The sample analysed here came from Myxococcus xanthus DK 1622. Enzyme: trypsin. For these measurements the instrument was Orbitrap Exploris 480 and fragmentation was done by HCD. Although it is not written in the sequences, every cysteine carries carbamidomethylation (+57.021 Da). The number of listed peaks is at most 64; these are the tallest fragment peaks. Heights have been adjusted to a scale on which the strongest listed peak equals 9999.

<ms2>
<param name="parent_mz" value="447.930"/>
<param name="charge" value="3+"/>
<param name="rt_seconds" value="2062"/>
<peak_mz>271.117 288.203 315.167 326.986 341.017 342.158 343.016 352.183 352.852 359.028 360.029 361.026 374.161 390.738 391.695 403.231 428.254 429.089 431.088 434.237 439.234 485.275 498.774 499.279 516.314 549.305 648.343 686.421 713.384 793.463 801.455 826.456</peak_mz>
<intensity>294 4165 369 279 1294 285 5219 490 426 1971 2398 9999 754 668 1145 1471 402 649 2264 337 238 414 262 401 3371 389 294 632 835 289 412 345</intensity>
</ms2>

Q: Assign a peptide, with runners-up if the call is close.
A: AKDLLDGILDLR (prob. 0.99)

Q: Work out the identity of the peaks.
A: y(2)+ 288.203; b(3)+ 315.167; y(3)+ 403.231; b(4)+ 428.254; y(4)+ 516.314; y(6)+ 686.421; b(7)+ 713.384; y(7)+ 801.455

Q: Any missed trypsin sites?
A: 1: after K2.

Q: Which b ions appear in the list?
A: b3, b4 and b7.